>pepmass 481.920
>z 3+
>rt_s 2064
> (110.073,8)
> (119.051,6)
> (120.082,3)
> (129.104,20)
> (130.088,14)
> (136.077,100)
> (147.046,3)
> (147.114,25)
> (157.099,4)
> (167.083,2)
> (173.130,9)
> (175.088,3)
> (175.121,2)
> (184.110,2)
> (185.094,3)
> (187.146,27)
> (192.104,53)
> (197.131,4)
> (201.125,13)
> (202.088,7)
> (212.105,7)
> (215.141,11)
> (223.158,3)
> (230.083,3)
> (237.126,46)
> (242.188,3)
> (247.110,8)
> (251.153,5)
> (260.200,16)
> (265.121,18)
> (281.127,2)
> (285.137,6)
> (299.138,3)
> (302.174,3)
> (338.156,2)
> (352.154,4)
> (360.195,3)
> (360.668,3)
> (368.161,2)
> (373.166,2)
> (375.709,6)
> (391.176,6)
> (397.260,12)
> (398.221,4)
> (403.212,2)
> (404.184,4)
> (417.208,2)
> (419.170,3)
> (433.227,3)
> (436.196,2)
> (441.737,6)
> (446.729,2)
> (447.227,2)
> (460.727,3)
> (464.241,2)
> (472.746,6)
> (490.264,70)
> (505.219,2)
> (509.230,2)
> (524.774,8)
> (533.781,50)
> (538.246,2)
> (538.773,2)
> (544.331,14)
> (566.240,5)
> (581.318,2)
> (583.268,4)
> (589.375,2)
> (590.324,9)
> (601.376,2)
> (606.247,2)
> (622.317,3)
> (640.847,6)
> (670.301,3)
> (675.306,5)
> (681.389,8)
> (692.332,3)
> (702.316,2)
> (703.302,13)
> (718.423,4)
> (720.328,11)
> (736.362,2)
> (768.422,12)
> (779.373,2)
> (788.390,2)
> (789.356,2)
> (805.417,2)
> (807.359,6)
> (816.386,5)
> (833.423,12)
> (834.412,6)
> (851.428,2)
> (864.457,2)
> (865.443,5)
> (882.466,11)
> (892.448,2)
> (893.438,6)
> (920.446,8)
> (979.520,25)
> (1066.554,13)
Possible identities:
1. YTISPNSHFHIK, 99%
Modifications: none
Elemental formula: C67H98N18O18
Calculated mass: 1442.7306 Da
Intensity explained: 74%
Cleavages seen: 11 of 11
Protein: Protocadherin beta-11 (PCDHB11, Q9Y5F2)
Position in protein: 170-181
Taxon: Homo sapiens
Order not fixed by the main ion series: none
Annotated peaks:
m/z 110.073: Imm-H
m/z 120.082: Imm-F
m/z 129.104: y1-H2O
m/z 130.088: y1-NH3
m/z 136.077: Imm-Y
m/z 147.114: y1
m/z 157.099: internal-SP-CO
m/z 167.083: internal-SP-H2O
m/z 173.130: internal-IS-CO
m/z 184.110: internal-PN-CO
m/z 185.094: internal-SP
m/z 187.146: internal-TI-CO
m/z 197.131: internal-TI-H2O
m/z 201.125: internal-IS
m/z 212.105: internal-PN
m/z 215.141: internal-TI
m/z 223.158: internal-HI-CO
m/z 237.126: a2
m/z 242.188: y2-H2O
m/z 247.110: b2-H2O
m/z 251.153: internal-HI
m/z 260.200: y2
m/z 265.121: b2
m/z 281.127: internal-SPN-H2O
m/z 285.137: internal-HF
m/z 299.138: internal-SPN
m/z 302.174: internal-TIS
m/z 360.195: b3-H2O
m/z 375.709: y6-H2O^2
m/z 397.260: y3
m/z 398.221: internal-FHI
m/z 433.227: y7-NH3^2
m/z 436.196: internal-PNSH
m/z 441.737: y7^2
m/z 447.227: b4-H2O
m/z 490.264: y8^2
m/z 509.230: internal-SHFH
m/z 524.774: y9-H2O^2
m/z 533.781: y9^2
m/z 544.331: y4
m/z 581.318: y10-H2O^2
m/z 583.268: internal-PNSHF
m/z 590.324: y10^2
m/z 640.847: y11^2
m/z 681.389: y5
m/z 720.328: internal-PNSHFH
m/z 768.422: y6
m/z 864.457: y7-H2O
m/z 865.443: y7-NH3
m/z 882.466: y7
m/z 979.520: y8
m/z 1066.554: y9

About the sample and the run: Source species: Homo sapiens. Fragmentation used: HCD.